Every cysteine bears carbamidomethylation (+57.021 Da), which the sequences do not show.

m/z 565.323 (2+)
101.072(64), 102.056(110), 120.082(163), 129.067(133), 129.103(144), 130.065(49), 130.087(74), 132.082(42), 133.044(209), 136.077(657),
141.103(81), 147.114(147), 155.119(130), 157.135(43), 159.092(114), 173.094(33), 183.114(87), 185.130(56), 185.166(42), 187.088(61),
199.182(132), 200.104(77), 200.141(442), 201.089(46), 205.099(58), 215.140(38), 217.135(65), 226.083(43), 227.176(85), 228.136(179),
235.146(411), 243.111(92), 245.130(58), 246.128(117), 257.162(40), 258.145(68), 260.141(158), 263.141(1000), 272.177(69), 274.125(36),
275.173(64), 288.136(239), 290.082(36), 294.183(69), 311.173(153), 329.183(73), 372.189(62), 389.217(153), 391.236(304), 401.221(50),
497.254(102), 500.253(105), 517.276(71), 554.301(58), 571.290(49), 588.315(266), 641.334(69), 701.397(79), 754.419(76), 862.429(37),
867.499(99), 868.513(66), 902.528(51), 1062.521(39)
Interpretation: YVILSYPFK
Est. probability: 99%
Elemental formula: C58H84N10O13 | Backbone bonds with an ion: 7 of 8 | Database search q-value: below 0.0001
Assignments:
101.072(64) [?], 102.056(110) [?], 120.082(163) [immonium F], 129.067(133) [?], 129.103(144) [y1-H2O], 130.065(49) [?], 130.087(74) [y1-NH3], 132.082(42) [?], 133.044(209) [?], 136.077(657) [immonium Y],
141.103(81) [?], 147.114(147) [y1], 155.119(130) [?], 157.135(43) [?], 159.092(114) [?], 173.094(33) [?], 183.114(87) [?], 185.130(56) [?], 185.166(42) [?], 187.088(61) [?],
199.182(132) [?], 200.104(77) [?], 200.141(442) [?], 201.089(46) [?], 205.099(58) [?], 215.140(38) [?], 217.135(65) [?], 226.083(43) [?], 227.176(85) [?], 228.136(179) [?],
235.146(411) [a2], 243.111(92) [?], 245.130(58) [b2-H2O], 246.128(117) [?], 257.162(40) [?], 258.145(68) [?], 260.141(158) [?], 263.141(1000) [b2], 272.177(69) [?], 274.125(36) [?],
275.173(64) [?], 288.136(239) [?], 290.082(36) [?], 294.183(69) [y2], 311.173(153) [?], 329.183(73) [?], 372.189(62) [?], 389.217(153) [?], 391.236(304) [y3], 401.221(50) [?],
497.254(102) [?], 500.253(105) [?], 517.276(71) [?], 554.301(58) [y4], 571.290(49) [?], 588.315(266) [?], 641.334(69) [y5], 701.397(79) [?], 754.419(76) [y6], 862.429(37) [?],
867.499(99) [y7], 868.513(66) [?], 902.528(51) [?], 1062.521(39) [?]

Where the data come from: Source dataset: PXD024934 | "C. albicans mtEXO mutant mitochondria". Sample species: Candida albicans. Experimental condition: material: isolated mitochondria; extract: FASP trypsin digest. The digest was prepared with trypsin. The peptide ions were fragmented by HCD; the mass spectrometer was LTQ Orbitrap Elite.